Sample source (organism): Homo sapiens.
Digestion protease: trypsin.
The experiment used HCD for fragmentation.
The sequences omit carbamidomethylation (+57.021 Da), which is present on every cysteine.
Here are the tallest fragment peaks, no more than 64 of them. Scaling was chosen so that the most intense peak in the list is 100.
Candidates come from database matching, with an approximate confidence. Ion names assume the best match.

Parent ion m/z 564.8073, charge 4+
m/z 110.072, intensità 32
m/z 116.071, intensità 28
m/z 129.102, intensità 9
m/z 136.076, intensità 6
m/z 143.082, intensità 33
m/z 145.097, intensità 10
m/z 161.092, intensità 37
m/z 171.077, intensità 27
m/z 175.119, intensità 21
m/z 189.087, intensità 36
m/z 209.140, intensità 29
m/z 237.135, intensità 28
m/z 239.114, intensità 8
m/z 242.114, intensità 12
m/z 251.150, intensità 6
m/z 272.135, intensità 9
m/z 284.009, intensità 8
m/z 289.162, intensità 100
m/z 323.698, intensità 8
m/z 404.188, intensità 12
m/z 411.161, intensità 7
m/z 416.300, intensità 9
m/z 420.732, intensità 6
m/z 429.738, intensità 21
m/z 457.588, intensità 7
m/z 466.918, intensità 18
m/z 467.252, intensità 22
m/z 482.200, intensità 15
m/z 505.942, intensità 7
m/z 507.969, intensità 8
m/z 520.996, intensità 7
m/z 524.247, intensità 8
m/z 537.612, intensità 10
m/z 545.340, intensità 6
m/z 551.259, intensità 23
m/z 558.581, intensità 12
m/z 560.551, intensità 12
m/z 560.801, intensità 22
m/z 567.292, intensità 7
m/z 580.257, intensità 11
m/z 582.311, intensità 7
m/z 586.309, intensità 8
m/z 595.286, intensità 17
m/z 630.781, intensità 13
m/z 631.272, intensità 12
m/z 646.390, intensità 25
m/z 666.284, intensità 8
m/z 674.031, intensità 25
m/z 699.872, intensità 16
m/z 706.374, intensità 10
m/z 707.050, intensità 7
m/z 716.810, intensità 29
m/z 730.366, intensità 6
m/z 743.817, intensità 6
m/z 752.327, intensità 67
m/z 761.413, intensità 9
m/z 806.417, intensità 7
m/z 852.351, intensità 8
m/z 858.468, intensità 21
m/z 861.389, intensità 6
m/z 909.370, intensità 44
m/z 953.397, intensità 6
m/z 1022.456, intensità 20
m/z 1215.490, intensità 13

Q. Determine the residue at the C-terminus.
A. R, arginine.

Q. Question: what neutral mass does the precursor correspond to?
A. In daltons, 2255.200, from (m/z − 1.00728) × 4.

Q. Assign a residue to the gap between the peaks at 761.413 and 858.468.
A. With a residue mass of 97.053, proline (P) matches the gap of 97.055.

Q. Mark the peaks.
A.
175.119: y1 +R
416.300: y3 +LK
545.340: y4 +E
646.390: y5 +T
323.698: y5++
761.413: y6 +D
858.468: y7 +P
429.738: y7++
505.942: y12+++
674.031: y16+++
707.050: y17+++ +V
237.135: b2 +HV
586.309: b9++
699.872: b11++ +LN
466.918: b11+++
537.612: b13+++ +PD
420.732: y7-H2O++
209.140: a2
560.551: precursor-NH3++++
110.072: imm(H)
136.076: imm(Y)
467.252: b11+++ isotope
560.801: precursor-NH3++++ isotope

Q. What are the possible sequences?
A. HVLYVEHRHLNPDTELKR
Match probability: 0.99

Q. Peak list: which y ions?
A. y1, y3, y4, y5, y6, y7, y12, y16 and y17.

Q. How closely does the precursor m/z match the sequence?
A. Compared with the calculated m/z (564.8054), the error amounts to +3.4 ppm.

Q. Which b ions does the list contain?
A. b2, b9, b11 and b13.